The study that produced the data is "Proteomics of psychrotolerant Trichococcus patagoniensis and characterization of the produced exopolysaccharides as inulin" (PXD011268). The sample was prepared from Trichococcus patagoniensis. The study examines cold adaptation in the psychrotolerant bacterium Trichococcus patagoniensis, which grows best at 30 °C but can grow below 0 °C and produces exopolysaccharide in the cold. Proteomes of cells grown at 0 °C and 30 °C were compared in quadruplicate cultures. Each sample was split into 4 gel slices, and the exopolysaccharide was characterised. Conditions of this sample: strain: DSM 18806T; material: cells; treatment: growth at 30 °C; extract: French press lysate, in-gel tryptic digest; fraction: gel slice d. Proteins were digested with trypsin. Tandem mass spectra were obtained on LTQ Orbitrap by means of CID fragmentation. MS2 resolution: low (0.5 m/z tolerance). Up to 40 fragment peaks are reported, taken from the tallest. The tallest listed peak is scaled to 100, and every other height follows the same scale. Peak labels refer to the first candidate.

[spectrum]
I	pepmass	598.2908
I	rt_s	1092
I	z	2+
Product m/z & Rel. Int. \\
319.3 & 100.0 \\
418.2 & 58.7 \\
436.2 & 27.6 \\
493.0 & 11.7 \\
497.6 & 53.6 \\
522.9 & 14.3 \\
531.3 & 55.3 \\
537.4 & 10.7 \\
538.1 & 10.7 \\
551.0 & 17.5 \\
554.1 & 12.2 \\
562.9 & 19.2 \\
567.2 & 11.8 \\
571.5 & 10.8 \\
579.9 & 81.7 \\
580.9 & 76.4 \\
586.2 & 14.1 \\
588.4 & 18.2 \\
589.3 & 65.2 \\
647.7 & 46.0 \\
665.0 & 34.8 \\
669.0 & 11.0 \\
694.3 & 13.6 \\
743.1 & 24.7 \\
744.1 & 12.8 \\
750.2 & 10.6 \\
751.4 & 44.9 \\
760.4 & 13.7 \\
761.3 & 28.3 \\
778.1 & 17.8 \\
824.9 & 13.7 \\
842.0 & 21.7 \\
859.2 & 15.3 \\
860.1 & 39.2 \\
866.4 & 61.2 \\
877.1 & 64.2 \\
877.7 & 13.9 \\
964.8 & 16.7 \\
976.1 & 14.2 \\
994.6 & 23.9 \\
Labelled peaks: {"319.3": "y3", "418.2": "y4", "531.3": "y5", "694.3": "y6", "751.4": "y7", "866.4": "y8", "994.6": "y9", "665.0": "b6", "778.1": "b7", "760.4": "b7-H2O", "761.3": "b7-NH3", "859.2": "b8-H2O", "589.3": "precursor-H2O++"}
Candidate: SNQDGYLVGSR
Probability: 0.99
Runners-up: n/a
Modifications: none
Molecular formula: C49H78N16O19
Monoisotopic mass: 1194.5629 Da
Error: +3.5 ppm
Share of listed intensity explained: 44%
Bonds covered: 7 of 10
Observed mass: 1194.567 Da
Order not shown by the fragments: S1-N2, G9-R11